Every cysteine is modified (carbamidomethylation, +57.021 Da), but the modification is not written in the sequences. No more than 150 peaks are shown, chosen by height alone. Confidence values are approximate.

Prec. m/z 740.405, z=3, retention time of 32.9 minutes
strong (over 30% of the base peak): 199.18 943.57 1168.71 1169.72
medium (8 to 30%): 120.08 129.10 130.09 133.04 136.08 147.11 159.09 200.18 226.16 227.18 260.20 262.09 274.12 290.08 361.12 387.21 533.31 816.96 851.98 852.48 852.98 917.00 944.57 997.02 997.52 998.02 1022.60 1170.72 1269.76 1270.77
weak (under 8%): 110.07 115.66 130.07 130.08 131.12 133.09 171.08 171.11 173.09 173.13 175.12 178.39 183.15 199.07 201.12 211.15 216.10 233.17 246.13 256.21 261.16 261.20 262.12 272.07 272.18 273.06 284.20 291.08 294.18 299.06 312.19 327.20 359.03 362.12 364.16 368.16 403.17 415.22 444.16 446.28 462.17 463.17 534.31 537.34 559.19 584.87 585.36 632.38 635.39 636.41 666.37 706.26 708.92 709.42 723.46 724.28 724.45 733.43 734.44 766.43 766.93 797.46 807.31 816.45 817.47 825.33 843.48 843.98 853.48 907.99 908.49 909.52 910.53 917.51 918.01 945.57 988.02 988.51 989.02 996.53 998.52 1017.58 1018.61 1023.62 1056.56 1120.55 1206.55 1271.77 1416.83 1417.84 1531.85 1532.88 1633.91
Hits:
1. LICEATN[Deamidated]FTPKPITVSWLK: 90%
Formula: C103H163N23O29S
Calculated mass: 2218.1708 Da
Bonds covered: 15 of 18
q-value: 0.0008
Observed mass: 2218.193 Da
Explained peaks: a2 (199.18), y10 (1168.71), y8 (943.57), y10+i (1169.72), internal PK (226.16), internal CE (290.08), imm(W) (159.09), internal CEA (361.12), y8+i (944.57), b2 (227.18), imm(C(cam)) (133.04), y1-H2O (129.10), y17^2 (997.02), y2 (260.20), y17^2+i (997.52), internal CE-CO (262.09), y11 (1269.76), y15^2+i (852.98), y4 (533.31), y15^2 (852.48), y1 (147.11), y17^2+2i (998.02), b3 (387.21), y11+i (1270.77), a2+i (200.18), y16^2 (917.00), imm(F) (120.08), internal IC (274.12), y10+2i (1170.72), y1-NH3 (130.09), y14^2 (816.96), y6 (733.43), y3 (446.28), y14^2+i (817.47), y11+2i (1271.77), internal PI-CO (183.15), y8+2i (945.57), internal CEAT (462.17), internal PKPITV (636.41), y13^2 (766.43), y12 (1416.83), y17-H2O^2 (988.02), y15^2+2i (853.48), y4+i (534.31), y12+i (1417.84), y16-NH3^2 (908.49), internal PKPIT (537.34), y13^2+i (766.93), y16-H2O^2 (907.99), internal PI (211.15), y17-NH3^2 (988.51), y5 (632.38), y12^2+i (709.42), y6+i (734.44), internal PIT-H2O (294.18), y10^2 (584.87), internal CE+i (291.08), internal ICE (403.17), y13 (1531.85), internal CEA+i (362.12), y12^2 (708.92), internal TPK (327.20), y2+i (261.20), internal TV (201.12), y17^2+3i (998.52), internal TV-CO (173.13), internal CE-H2O (272.07), internal CEAT+i (463.17), y11^2 (635.39), internal PIT (312.19), internal AT (173.09)

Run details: enzyme=trypsin. Fragmentation was carried out by HCD, with Orbitrap Fusion Lumos as the instrument.